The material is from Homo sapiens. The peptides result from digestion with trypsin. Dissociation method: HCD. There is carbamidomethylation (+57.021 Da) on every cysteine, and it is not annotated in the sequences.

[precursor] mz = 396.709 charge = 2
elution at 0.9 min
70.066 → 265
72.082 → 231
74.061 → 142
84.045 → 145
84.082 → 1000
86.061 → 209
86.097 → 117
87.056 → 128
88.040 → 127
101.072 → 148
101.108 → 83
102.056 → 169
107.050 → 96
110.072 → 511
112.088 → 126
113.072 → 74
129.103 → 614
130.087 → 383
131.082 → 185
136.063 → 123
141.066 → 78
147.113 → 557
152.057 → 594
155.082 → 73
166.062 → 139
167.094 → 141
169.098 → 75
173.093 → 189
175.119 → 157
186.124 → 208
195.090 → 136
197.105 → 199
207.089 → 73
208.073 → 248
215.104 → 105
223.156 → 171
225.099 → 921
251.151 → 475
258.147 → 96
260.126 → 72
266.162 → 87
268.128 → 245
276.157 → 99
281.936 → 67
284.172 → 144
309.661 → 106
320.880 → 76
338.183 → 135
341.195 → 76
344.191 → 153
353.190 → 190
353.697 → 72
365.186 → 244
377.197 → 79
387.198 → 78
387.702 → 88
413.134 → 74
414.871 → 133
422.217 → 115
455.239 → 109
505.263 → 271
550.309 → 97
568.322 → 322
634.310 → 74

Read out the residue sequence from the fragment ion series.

The precursor m/z of 396.709 at charge 2+ translates to a neutral mass of 791.403 Da.

From a start of water plus a proton (19.018), the y ions read from the C-terminal end:
y1 147.113: +128.095 = K
y2 284.172: +137.059 = H
y3 341.195: +57.023 = G
y4 455.239: +114.044 = N
y5 568.322: +113.083 = L/I
Last y -> MH+ (whole peptide): 224.09 = a gap consistent with H + S

b ladder, starting at 1.007 for a proton, read from the N-terminus:
b2 225.099: +224.092 = a gap consistent with H + S
b3 338.183: +113.084 = L/I

Partial sequence: [224.092 Da]LNGHK. Any L could be I.

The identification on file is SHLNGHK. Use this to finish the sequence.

SH weighs 224.091, for the gap of 224.092.
Total: 791.404 Da calculated, 791.403 Da from the precursor.

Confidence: 99%
Fragment assignments:
84.082 K-NH3 immonium
86.097 L/I immonium
87.056 N immonium
101.108 K immonium
110.072 H immonium
129.103 y1-H2O
130.087 y1-NH3
147.113 y1
197.105 a2
207.089 b2-H2O
225.099 b2
266.162 y2-H2O
284.172 y2
338.183 b3
341.195 y3
353.190 y6++
387.702 parent-H2O++
422.217 internal HLNG
455.239 y4
568.322 y5